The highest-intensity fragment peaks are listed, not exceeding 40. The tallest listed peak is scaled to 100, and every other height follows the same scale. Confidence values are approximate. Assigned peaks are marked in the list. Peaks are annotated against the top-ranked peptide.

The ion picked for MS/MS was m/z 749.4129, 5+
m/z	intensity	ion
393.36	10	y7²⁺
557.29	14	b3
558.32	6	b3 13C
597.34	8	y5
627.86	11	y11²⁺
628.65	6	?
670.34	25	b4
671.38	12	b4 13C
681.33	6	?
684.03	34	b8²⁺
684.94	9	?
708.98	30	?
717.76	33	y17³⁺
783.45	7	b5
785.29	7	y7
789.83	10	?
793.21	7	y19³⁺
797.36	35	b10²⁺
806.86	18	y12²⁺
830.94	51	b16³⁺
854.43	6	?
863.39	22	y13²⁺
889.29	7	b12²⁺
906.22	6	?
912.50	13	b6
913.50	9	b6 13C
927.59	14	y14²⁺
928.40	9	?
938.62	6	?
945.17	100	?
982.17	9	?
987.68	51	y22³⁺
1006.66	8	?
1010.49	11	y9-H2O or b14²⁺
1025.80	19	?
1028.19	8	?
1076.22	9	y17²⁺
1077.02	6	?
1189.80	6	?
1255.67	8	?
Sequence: [TMT6plex]-QAQILEPK[TMT6plex]PEPSLEIK[TMT6plex]PEQDGMEHVGR
Match confidence: almost certain
Formula: C156[13C]12H275N40[15N]3O50S
Calculated monoisotopic mass: 3742.0332 Da
Explained intensity: 62%
Bond coverage: 13 of 26
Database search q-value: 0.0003
Source protein: Biotin--protein ligase (HLCS, P50747)
Position in protein: 37-63
Species: Homo sapiens
Observed mass: 3742.028 Da
Stretches of unproven order: Q1-Q3, P7-K8, P9-E10, P11-S12, P17-D20, G21-M22, E23-R27

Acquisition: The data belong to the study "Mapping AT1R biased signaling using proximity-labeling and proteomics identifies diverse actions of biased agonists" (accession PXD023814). Species sampled: Homo sapiens. Experimental condition: material: cells (streptavidin-enriched proximity-labeled proteins); genotype: doxycycline-inducible AT1R-APEX overexpression; extract: biotin-streptavidin enrichment; method: TMT multiplexed labeling, Orbitrap. Digested with trypsin. Fragmentation = CID. The fragment scans are low resolution (about ±0.5 m/z).